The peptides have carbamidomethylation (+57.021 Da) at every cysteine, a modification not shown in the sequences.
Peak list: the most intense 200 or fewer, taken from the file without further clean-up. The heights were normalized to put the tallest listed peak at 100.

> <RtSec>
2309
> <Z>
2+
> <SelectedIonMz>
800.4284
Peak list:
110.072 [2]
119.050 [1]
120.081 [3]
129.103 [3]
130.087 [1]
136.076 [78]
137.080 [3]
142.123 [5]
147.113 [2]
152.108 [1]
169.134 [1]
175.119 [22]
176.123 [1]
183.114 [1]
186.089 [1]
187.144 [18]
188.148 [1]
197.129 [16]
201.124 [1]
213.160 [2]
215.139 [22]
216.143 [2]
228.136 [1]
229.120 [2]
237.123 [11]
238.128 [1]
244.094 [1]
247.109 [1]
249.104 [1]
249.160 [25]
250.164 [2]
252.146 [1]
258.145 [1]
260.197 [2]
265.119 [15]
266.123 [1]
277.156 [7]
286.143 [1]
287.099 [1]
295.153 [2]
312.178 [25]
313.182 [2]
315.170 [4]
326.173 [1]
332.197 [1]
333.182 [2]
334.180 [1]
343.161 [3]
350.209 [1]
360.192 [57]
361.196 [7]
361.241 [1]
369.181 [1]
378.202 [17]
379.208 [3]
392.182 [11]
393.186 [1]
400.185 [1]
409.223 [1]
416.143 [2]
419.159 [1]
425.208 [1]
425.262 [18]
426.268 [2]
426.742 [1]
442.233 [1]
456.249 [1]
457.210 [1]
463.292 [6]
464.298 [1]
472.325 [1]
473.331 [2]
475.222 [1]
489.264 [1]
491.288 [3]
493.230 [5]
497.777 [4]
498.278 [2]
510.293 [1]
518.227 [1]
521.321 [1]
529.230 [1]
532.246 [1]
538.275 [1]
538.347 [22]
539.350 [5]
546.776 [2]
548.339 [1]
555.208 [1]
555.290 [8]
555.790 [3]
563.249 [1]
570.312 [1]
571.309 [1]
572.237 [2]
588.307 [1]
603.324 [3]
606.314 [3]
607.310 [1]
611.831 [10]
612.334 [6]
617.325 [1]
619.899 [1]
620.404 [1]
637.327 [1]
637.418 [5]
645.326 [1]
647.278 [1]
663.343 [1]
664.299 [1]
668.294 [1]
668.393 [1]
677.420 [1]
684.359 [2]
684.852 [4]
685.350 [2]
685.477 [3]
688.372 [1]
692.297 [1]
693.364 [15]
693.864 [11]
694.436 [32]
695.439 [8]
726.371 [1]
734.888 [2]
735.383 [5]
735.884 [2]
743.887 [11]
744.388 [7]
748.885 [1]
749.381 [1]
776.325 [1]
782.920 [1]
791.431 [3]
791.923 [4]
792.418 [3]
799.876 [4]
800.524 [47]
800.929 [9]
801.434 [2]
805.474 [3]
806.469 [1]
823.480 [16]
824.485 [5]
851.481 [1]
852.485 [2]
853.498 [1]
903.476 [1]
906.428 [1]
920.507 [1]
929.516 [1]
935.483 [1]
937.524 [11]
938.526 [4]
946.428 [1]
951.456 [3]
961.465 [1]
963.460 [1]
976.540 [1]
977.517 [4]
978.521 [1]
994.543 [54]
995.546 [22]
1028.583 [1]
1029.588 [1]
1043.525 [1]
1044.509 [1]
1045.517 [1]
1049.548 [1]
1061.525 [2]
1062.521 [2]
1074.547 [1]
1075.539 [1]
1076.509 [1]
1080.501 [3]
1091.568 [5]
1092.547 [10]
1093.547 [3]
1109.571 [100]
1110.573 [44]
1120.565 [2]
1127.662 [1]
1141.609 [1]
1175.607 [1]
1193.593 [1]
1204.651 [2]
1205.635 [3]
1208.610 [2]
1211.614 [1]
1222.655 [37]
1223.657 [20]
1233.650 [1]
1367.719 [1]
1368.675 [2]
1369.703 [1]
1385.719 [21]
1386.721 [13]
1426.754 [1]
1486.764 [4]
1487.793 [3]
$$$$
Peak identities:
- y10+, 1109.571
- Y immonium, 136.076
- b3-H2O+, 360.192
- y9+, 994.543
- y10+ M+1, 1110.573
- y11+, 1222.655
- y6+, 694.436
- int YI-CO, 249.160
- y2+, 312.178
- y1+, 175.119
- b2+, 215.139
- y4+, 538.347
- y9+ M+1, 995.546
- y12+, 1385.719
- y11+ M+1, 1223.657
- a2+, 187.144
- y3+, 425.262
- b3+, 378.202
- b2-H2O+, 197.129
- y7+, 823.480
- int TY, 265.119
- y12++, 693.364
- y12+ M+1, 1386.721
- y12++ M+1, 693.864
- y13++, 743.887
- int TY-CO, 237.123
- y8+, 937.524
- int YID, 392.182
- y11++, 611.831
- y10-NH3+, 1092.547
- y10++, 555.290
- y6+ M+1, 695.439
- int YI, 277.156
- b3-H2O+ M+1, 361.196
- y13++ M+1, 744.388
- a4+, 463.292
- y11++ M+1, 612.334
- int TYID, 493.230
- y7+ M+1, 824.485
- y10-H2O+, 1091.568
- y5+, 637.418
- y4+ M+1, 539.350
- y9++, 497.777
- y8+ M+1, 938.526
- y12-NH3++, 684.852
- parent-NH3++, 791.923
- y9-NH3+, 977.517
- y13+, 1486.764
- y11-NH3+, 1205.635
- y10++ M+1, 555.790
- y11-NH3++, 603.324
- b5+, 606.314
- y10-NH3+ M+1, 1093.547
- Y immonium M+1, 137.080
- b4+, 491.288
- parent-NH3++ M+1, 792.418
- y7-H2O+, 805.474
- parent-H2O++, 791.431
- b3+ M+1, 379.208
- y12-H2O++, 684.359
- y11-H2O+, 1204.651
- y9++ M+1, 498.278
- y3+ M+1, 426.268
- H immonium, 110.072
- y12-NH3++ M+1, 685.350
- y2+ M+1, 313.182
- y10-NH3++, 546.776
- y13-H2O++, 734.888
- b10+, 1062.521
- int YI-CO M+1, 250.164
- int DGNE, 416.143
- y2-NH3+, 295.153
- b2+ M+1, 216.143
- int ID, 229.120
- int VL, 213.160
- int TY-H2O, 247.109
- b5-H2O+, 588.307
- b8+, 906.428
- int ID-CO, 201.124
- int IDG, 286.143
- int TY M+1, 266.123
- y7-H2O+ M+1, 806.469
- int IDGN, 400.185
- int DGN, 287.099
- b6-H2O+, 645.326
- y9-NH3+ M+1, 978.521
- a2+ M+1, 188.148
- y4-NH3+, 521.321
- b10-H2O+ M+1, 1045.517
- a4+ M+1, 464.298
- y12-H2O+, 1367.719
- b11+, 1175.607
- y9-H2O+, 976.540
- a3+, 350.209
- y1+ M+1, 176.123
- int NE, 244.094
- b10-H2O+, 1044.509
- y9-NH3++, 489.264
- int YID M+1, 393.186
- int TY-CO M+1, 238.128
- b5+ M+1, 607.310
Ranked matches: {"ITYIDGNEGVLLHR": "very strong, 99%"}
Modifications: none
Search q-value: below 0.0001
Observed mass: 1598.842 Da
Order not fixed by the main ion series: none

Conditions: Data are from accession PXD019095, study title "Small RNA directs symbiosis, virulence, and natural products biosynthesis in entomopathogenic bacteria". The sample was obtained from Photorhabdus laumondii. Peptides were generated by digestion with trypsin. Source instrument: Q Exactive.